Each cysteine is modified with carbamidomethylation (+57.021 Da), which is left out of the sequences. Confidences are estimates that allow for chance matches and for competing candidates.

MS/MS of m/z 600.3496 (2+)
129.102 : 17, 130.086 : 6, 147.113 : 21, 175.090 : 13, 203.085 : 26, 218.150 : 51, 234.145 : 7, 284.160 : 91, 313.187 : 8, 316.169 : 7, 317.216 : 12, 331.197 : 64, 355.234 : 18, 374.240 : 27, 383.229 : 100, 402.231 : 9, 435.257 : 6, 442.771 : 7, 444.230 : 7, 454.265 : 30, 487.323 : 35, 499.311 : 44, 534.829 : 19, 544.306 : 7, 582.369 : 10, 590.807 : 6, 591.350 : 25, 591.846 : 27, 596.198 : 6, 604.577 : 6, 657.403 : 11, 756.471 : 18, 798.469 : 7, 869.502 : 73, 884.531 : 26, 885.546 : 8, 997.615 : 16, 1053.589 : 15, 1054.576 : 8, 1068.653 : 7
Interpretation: MALQVRVAPSK
Conf.: 99%
Theoretical neutral mass: 1198.6856 Da
Residues the ladder does not order: R6-V7
Marked peaks: 147.113 [y1]; 234.145 [y2]; 331.197 [y3]; 402.231 [y4]; 657.403 [y6]; 756.471 [y7]; 884.531 [y8]; 442.771 [y8 2+]; 997.615 [y9]; 499.311 [y9 2+]; 1068.653 [y10]; 534.829 [y10 2+]; 203.085 [b2]; 316.169 [b3]; 444.230 [b4]; 798.469 [b7]; 869.502 [b8]; 435.257 [b8 2+]; 1053.589 [b10]; 129.102 [y1-H2O]; 130.086 [y1-NH3]; 313.187 [y3-H2O]; 175.090 [a2]; 591.350 [prec-H2O 2+]

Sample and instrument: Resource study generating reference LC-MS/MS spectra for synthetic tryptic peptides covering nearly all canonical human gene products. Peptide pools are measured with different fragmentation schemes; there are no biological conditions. Experimental condition: run type: standard. Fragmented using HCD. Sample: chemically synthesised peptides.